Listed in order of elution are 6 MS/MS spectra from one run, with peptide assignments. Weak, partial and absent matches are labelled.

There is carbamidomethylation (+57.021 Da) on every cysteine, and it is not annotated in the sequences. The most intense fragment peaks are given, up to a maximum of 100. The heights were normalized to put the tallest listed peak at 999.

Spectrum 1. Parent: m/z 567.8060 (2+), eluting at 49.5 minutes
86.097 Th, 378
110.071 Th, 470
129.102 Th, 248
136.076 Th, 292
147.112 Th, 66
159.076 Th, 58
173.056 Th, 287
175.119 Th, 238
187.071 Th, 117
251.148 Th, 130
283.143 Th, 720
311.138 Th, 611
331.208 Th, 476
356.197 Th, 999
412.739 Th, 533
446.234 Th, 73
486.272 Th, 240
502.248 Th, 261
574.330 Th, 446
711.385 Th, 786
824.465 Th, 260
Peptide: YFIHKDGVR
Confidence: 99%
Next best: none close
Assigned peaks:
86.097  L/I immonium
110.071  H immonium
136.076  Y immonium
173.056  int DG
175.119  y1+
251.148  int IH
283.143  a2+
311.138  b2+
331.208  y3+
356.197  y6++
412.739  y7++
446.234  y4+
486.272  y8++
574.330  y5+
711.385  y6+
824.465  y7+

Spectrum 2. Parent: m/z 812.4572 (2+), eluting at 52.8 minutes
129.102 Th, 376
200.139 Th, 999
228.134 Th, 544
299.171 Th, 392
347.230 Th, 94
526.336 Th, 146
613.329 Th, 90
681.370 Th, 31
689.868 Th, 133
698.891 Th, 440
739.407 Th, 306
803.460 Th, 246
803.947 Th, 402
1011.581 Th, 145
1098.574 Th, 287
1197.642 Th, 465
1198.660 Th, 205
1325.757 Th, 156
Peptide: NIAKVEKLDEHTVK
Confidence: 99%
Next best: none close
Assigned peaks:
129.102  y1-H2O+
200.139  a2+
228.134  b2+
299.171  b3+
347.230  y3+
526.336  b5+
613.329  y5+
689.868  b12++
698.891  y12++
739.407  b13++
803.460  parent-H2O++
803.947  parent-NH3++
1011.581  b9+
1098.574  y9+
1197.642  y10+
1325.757  y11+

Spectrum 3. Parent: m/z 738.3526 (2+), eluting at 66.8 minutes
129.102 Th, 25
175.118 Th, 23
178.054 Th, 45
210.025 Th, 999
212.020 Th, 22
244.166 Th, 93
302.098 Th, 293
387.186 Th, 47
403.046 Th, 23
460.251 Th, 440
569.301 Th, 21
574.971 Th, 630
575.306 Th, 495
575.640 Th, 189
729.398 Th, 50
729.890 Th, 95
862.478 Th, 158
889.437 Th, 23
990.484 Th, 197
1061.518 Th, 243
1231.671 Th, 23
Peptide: ADDIATDNTVPSTR
Confidence: 90%
Next best: none close
Assigned peaks:
175.118  y1+
302.098  b3+
460.251  y4+
889.437  y8+
990.484  y9+
1061.518  y10+

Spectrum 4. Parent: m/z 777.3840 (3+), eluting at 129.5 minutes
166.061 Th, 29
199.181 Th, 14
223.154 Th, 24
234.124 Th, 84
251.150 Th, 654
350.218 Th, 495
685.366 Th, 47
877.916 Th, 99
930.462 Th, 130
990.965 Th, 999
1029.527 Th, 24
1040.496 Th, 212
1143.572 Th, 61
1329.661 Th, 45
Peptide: LHVPEPTGRPGCQTDFSYLR
Confidence: 60%
Next best: none close
Assigned peaks:
223.154  a2+
251.150  b2+
350.218  b3+
685.366  y5+
877.916  y15++
990.965  y17++
1040.496  y18++

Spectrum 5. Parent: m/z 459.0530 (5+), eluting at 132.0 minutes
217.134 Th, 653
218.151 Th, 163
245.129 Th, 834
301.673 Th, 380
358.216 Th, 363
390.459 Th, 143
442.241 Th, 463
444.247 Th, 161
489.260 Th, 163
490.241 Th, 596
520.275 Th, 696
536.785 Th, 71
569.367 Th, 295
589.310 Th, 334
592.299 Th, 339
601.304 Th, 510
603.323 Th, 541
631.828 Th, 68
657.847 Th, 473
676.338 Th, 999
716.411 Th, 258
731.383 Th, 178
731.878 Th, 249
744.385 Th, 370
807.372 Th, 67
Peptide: QAVAHLIPFIEAEKGDKPEAK
Confidence: 90%
Next best: none close
Assigned peaks:
218.151  y2+
245.129  b5-H2O++
301.673  b6-H2O++
358.216  b7-H2O++
444.247  y4+
489.260  b5-H2O+
490.241  b5-NH3+
520.275  y14+++
536.785  y10++
592.299  y11-H2O++
601.304  y11++
603.323  b6-NH3+
657.847  y12++
716.411  b7-NH3+
731.383  y13++
731.878  y13++ iso1
744.385  y7+

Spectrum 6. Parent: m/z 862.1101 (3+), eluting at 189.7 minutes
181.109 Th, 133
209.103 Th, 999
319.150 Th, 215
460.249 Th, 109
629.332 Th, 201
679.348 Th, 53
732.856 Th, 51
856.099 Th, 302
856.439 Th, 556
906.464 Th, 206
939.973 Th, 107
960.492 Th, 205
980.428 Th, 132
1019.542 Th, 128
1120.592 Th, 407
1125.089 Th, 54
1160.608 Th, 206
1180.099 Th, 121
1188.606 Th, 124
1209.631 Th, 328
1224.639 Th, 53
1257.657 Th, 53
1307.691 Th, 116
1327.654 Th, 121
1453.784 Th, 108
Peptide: HAQGTIAYTTSPVHTIEAFVNQAK
Confidence: 90%
Next best: none close
Assigned peaks:
181.109  a2+
209.103  b2+
319.150  b3-H2O+
460.249  y4+
629.332  y11++
679.348  b7+
732.856  b14++
856.099  parent-H2O+++
856.439  parent-NH3+++
906.464  y8+
939.973  b18++
1019.542  y9+
1120.592  y10+
1180.099  y22-NH3++
1188.606  y22++
1257.657  y11+
1327.654  b13+
1453.784  y13+

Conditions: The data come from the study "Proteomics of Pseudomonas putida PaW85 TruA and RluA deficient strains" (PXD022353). The material is from Pseudomonas putida KT2440. Experimental condition: strain: PaW85 (KT2440 isogenic); material: whole cells; genotype: truA deletion; medium: M9 glucose + casamino acids; time: mid-log phase. The enzyme used for digestion was trypsin. The peptides were measured on LTQ Orbitrap XL.